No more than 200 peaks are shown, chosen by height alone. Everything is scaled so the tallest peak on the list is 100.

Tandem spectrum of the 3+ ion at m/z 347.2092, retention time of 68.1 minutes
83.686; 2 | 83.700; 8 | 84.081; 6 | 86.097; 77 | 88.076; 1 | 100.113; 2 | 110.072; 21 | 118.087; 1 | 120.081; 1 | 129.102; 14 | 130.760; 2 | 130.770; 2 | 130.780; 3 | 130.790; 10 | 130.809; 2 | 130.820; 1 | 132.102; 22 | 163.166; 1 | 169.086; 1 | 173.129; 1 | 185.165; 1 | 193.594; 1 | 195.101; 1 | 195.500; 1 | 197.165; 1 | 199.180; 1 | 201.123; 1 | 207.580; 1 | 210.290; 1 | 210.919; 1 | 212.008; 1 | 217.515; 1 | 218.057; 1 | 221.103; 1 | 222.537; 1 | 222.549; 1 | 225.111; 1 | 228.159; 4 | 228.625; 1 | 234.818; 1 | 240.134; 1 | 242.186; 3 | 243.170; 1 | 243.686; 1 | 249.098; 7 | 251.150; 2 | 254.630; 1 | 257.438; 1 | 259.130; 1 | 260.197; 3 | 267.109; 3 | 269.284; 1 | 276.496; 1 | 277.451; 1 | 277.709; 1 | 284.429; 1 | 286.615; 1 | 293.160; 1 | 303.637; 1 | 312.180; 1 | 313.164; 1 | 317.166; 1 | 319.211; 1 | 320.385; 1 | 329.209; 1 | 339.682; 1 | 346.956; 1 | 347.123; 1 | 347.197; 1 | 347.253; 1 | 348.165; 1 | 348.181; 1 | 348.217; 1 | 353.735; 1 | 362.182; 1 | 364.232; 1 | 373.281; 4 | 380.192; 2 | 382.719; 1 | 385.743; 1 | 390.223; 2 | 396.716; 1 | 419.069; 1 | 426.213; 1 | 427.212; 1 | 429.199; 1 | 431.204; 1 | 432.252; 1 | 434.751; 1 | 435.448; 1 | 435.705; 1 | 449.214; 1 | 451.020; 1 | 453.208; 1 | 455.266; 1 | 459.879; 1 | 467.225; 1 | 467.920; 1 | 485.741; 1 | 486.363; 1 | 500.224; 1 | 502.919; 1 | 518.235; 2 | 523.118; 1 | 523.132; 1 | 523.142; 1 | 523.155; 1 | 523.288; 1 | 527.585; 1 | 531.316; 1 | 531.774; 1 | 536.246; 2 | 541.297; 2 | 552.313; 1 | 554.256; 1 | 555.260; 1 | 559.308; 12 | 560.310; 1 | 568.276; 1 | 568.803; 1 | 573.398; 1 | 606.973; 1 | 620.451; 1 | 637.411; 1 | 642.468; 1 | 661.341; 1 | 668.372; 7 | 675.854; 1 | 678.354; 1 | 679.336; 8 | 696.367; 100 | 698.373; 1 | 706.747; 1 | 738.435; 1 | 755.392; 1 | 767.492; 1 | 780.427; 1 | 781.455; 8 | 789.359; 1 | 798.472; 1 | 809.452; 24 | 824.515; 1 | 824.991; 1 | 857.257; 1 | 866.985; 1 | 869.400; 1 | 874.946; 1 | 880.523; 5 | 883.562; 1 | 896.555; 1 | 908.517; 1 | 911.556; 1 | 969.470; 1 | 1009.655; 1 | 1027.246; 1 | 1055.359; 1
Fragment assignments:
84.081  imm(K-NH3)
86.097  imm(L/I)
110.072  imm(H)
132.102  y1
225.111  b4-H2O^2
242.186  y2-H2O
243.170  y2-NH3
243.686  y4^2
249.098  b2-H2O
260.197  y2
267.109  b2
362.182  b3-H2O
373.281  y3
380.192  b3
449.214  b4-H2O
467.225  b4
486.363  y4
536.246  b5-H2O
554.256  b5
555.260  b5+i
573.398  y5
780.427  b7
880.523  a8
908.517  b8
Candidate sequences:
1. EHISSLIKL (very strong)
PTMs: none
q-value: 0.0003
Neutral mass: 1038.606 Da
Order not fixed by the main ion series: E1-H2

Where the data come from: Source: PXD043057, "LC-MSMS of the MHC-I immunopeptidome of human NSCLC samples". Derived from Homo sapiens. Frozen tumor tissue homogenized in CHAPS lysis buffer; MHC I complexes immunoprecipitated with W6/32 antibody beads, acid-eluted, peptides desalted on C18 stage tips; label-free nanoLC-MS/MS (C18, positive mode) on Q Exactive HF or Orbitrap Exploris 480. The sample: material: lung tumor tissue; clinical group: non-small cell lung carcinoma; extract: MHC class I immunoprecipitation (W6/32), eluted peptides. Was there a digestion step? No, the peptides were measured without protease treatment.